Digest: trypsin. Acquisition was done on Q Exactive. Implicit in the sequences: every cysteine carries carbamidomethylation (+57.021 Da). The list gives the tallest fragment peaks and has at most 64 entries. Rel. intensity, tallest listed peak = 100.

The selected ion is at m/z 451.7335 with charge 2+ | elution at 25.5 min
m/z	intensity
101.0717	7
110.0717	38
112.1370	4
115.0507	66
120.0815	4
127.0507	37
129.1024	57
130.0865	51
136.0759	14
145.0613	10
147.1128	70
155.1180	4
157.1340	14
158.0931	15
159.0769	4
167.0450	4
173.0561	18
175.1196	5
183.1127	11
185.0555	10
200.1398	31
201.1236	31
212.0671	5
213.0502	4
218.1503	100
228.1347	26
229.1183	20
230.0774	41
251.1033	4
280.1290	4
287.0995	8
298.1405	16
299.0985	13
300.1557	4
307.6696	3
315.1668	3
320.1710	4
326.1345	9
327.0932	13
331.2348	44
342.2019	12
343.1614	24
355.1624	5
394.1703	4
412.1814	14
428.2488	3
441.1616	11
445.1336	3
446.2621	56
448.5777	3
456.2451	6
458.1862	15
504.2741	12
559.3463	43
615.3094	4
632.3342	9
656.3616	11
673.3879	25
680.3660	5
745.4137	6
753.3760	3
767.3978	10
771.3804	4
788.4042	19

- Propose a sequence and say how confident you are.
  GGDNLDIAK
How sure: 0.99

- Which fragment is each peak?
  115.0507 = b2, 129.1024 = y1-H2O, 130.0865 = y1-NH3, 145.0613 = internal-GD-CO, 147.1128 = y1, 173.0561 = internal-GD, 200.1398 = y2-H2O, 201.1236 = y2-NH3, 212.0671 = b3-H2O, 218.1503 = y2, 228.1347 = internal-NL, 229.1183 = internal-LD, 230.0774 = b3, 287.0995 = internal-GDN, 300.1557 = internal-DIA, 327.0932 = b4-NH3, 331.2348 = y3, 342.2019 = internal-LDI, 343.1614 = internal-DNL, 428.2488 = y4-H2O, 446.2621 = y4, 456.2451 = internal-NLDI, 458.1862 = internal-DNLD, 559.3463 = y5, 656.3616 = y6-NH3, 673.3879 = y6

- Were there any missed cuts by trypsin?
  It has none.

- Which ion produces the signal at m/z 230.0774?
  It is b3 at m/z 230.0774: the first 3 residues (GGD), charge 1+.

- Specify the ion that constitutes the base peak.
  m/z 218.1503: y2, the last 2 residues (AK), charge 1+.